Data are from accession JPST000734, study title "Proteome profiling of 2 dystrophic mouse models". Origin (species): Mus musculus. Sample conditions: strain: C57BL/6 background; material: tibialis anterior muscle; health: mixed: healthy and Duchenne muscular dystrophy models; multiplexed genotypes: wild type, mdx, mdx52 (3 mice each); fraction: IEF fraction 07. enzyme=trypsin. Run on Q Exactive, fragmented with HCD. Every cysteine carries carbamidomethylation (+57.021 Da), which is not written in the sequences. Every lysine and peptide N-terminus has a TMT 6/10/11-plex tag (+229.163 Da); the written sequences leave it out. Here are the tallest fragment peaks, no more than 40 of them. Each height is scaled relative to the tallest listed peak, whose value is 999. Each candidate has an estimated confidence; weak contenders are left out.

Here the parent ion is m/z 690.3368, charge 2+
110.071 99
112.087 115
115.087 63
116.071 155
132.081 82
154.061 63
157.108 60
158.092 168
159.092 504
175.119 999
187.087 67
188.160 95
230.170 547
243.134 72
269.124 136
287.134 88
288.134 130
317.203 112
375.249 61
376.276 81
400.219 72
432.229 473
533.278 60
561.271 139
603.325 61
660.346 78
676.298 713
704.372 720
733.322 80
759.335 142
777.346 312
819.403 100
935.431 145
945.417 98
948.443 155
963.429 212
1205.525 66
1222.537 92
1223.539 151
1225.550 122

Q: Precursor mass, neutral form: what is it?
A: The neutral mass is 1378.659 Da, from (m/z − 1.00728) × 2.

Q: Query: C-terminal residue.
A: Arginine, written R.

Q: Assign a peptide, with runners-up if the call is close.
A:
1) SDEDTWIER (prob. 99%)

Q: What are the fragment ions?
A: {"175.119": "y1", "704.372": "y5", "676.298": "b4", "230.170": "tag ion", "159.092": "imm. W", "432.229": "b2", "777.346": "b5", "963.429": "b6", "158.092": "y1-NH3", "948.443": "y7", "935.431": "a6", "759.335": "b5-H2O", "561.271": "b3", "288.134": "internal-TW", "112.087": "imm. R-NH3", "317.203": "b1", "819.403": "y6", "945.417": "b6-H2O", "287.134": "y2-NH3", "243.134": "internal-IE", "400.219": "y3-NH3", "603.325": "y4", "533.278": "a3", "157.108": "y1-H2O"}

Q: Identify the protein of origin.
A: Neurobeachin like 1 (Nbeal1, E9PYP2), residues 1454 to 1462.

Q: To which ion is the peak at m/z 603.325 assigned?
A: mz=603.325; ion=y4; description=the last 4 residues (WIER), charge 1+

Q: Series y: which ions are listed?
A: y1, y4, y5, y6 and y7.

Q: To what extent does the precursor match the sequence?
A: Error +1.7 ppm vs. calculated m/z 690.3357.